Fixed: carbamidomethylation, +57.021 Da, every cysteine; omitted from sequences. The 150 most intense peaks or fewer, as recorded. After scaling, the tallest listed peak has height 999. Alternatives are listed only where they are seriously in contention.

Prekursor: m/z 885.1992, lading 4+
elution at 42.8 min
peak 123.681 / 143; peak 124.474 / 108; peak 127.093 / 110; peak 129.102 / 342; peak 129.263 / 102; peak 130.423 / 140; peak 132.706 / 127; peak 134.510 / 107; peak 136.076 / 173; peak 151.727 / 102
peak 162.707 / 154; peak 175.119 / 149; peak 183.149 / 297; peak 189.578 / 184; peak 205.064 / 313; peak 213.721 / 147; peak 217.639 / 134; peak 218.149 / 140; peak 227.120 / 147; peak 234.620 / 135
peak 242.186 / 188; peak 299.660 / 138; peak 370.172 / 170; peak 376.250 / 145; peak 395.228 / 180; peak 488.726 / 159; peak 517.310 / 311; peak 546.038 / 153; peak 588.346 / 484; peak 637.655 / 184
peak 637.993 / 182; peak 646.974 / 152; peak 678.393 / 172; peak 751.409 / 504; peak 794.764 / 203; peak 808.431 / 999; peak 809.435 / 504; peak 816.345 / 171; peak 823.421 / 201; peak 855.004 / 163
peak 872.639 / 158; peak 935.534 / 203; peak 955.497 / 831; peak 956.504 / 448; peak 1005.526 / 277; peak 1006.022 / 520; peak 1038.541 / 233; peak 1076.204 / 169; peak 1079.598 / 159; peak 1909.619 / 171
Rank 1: GM[Oxidation]LKGQESEVTGVKIHAEVPLSEM[Oxidation]FGYATQLR
How sure: fairly high
Close rivals: -
Chemical formula: C154H249N41O50S2 | Precursor error: +0.9 ppm | Bonds covered: 10 of 31 | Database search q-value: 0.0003 | Neutral mass: 3536.768 Da | Order taken from the database: G1-M2, L3-E9, V10-E18, P20-M24, T29-L31
Peaks accounted for: 136.08 [imm(Y)] | 175.12 [y1] | 205.06 [b2] | 242.19 [internal LK] | 488.73 [b9^2+] | 517.31 [y4] | 588.35 [y5] | 637.66 [b18^3+] | 637.99 [b18^3+ iso1] | 751.41 [y6] | 808.43 [y7] | 809.44 [y7 iso1] | 955.50 [y8] | 956.50 [y8 iso1] | 1005.53 [b19^2+] | 1006.02 [b19^2+ iso1] | 1038.54 [y9-CH4SO]

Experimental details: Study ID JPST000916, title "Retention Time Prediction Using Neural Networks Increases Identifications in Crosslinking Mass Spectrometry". Sample organism: Escherichia coli. The sample: material: Fanconi anaemia monoubiquitin ligase complex; extract: SCX fractionation; fraction: SCX 25 to 28. Protease for the digest: trypsin. Note that the instrument was Q Exactive.